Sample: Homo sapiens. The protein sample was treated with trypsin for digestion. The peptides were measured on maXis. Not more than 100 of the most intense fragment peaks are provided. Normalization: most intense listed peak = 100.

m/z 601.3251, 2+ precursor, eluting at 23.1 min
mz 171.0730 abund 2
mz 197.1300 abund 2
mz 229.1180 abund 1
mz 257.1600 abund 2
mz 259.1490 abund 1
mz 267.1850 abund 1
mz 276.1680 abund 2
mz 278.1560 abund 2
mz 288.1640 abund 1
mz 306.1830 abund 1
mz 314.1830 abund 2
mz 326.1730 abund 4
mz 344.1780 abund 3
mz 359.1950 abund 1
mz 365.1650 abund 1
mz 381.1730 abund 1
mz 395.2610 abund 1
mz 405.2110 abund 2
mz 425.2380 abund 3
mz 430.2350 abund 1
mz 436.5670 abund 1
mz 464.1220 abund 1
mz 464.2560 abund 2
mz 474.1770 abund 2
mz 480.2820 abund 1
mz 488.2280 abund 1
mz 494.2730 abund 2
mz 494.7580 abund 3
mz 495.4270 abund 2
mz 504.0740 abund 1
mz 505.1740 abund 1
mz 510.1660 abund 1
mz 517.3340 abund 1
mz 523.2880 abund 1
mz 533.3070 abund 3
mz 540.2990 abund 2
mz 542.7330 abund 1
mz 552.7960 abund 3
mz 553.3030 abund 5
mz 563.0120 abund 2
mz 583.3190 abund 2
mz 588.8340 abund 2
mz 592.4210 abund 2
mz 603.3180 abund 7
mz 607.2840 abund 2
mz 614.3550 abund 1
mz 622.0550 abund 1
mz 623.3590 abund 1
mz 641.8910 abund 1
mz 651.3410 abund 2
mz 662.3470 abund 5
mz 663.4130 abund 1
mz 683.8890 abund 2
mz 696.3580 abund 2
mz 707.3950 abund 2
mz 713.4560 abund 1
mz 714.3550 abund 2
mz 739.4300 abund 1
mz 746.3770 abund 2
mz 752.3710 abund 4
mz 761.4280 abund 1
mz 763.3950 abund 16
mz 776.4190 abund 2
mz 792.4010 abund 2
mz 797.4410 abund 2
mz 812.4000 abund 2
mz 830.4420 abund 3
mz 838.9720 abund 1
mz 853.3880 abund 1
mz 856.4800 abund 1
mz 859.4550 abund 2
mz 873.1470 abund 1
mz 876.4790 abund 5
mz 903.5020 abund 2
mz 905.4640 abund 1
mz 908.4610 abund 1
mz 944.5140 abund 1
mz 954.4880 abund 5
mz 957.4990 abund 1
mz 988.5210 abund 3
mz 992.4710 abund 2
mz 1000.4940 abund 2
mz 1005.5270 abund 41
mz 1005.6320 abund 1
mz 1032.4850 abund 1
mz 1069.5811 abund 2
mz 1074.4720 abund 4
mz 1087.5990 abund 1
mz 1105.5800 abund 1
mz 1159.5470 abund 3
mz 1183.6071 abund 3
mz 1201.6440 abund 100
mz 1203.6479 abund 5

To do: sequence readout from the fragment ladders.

The precursor at m/z 601.3251 with charge 2+ has a neutral mass of 1200.636 Da.

y ladder as read from the C-terminus, with water plus a proton (19.018) as the base:
y2 276.1680: +257.1502 = tentatively E + K, or R + T, order unknown
y3 405.2110: +129.0430 = E
y4 533.3070: +128.0960 = K
y5 662.3470: +129.0400 = E
y6 763.3950: +101.0480 = T
y7 876.4790: +113.0840 = L/I
y8 1005.5270: +129.0480 = E
Subtracting the last y ion from MH+: 196.12 = tentatively P + V, order unknown

In the b series, reading runs from the N-terminus and begins at a proton (1.007):
b2 197.1300: +196.1227 = tentatively P + V, order unknown
b3 326.1730: +129.0430 = E
b5 540.2990: +214.1260 = tentatively L/I + T, order unknown
b7 797.4410: +257.1420 = tentatively E + K, or R + T, order unknown
Mass difference, last b ion to MH+ minus H2O: 386.19 = a gap of unknown composition

Putting the steps together: [gap 196.1227]ELTEKE[gap 257.1502]. This is not a full sequence. Each L may be isoleucine.

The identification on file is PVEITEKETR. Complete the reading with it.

- PV: calculated 196.121, observed 196.1227
- TR: calculated 257.149, observed 257.1502
Whole peptide: calculated 1200.635 Da, measured 1200.636.

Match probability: 99%
Labelled peaks:
- b2, 197.13
- y2, 276.17
- b3, 326.17
- int(TEK), 359.20
- y3, 405.21
- y7-NH3²⁺, 430.24
- y8-NH3²⁺, 494.76
- y4, 533.31
- b5, 540.30
- y9²⁺, 552.80
- b6-H2O, 651.34
- y5, 662.35
- y6-NH3, 746.38
- y6, 763.40
- b7, 797.44
- y7-NH3, 859.46
- y7, 876.48
- b8-H2O, 908.46
- y8, 1005.53
- p, 1201.64